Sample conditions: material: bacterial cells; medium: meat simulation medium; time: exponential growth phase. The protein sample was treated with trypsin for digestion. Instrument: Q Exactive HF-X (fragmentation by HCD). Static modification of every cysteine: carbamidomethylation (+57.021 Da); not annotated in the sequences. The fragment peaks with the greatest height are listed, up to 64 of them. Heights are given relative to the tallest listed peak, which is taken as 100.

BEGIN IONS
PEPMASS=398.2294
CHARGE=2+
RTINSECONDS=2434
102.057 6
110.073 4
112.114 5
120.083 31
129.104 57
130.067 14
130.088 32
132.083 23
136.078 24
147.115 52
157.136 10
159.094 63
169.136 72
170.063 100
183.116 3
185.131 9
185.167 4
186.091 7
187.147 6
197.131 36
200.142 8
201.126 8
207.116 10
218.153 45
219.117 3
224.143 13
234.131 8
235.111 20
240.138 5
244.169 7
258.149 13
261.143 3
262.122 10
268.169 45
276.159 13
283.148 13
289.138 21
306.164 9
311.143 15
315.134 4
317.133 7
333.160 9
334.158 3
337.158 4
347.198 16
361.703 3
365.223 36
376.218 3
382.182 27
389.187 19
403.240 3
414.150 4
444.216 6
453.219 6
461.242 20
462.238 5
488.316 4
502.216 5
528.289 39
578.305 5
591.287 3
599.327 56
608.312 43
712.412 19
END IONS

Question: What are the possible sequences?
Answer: T(-18.01)LAYFAK
ID confidence: high

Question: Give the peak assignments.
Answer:
immonium F	120.083
y1-H2O	129.104
y1-NH3	130.088
immonium Y	136.078
y1	147.115
LA-CO internal	157.136
a2	169.136
LA internal	185.131
b2	197.131
y2-H2O	200.142
y2-NH3	201.126
AY-CO internal	207.116
y2	218.153
FA internal	219.117
AY internal	235.111
b3	268.169
YF-CO internal	283.148
YF internal	311.143
y3	365.223
AYF internal	382.182
AYFA internal	453.219
y4	528.289
b5	578.305
y5	599.327
y6	712.412

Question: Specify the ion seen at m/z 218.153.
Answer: The identity of the m/z 218.153 peak is y2: the last 2 residues (AK), charge 1+.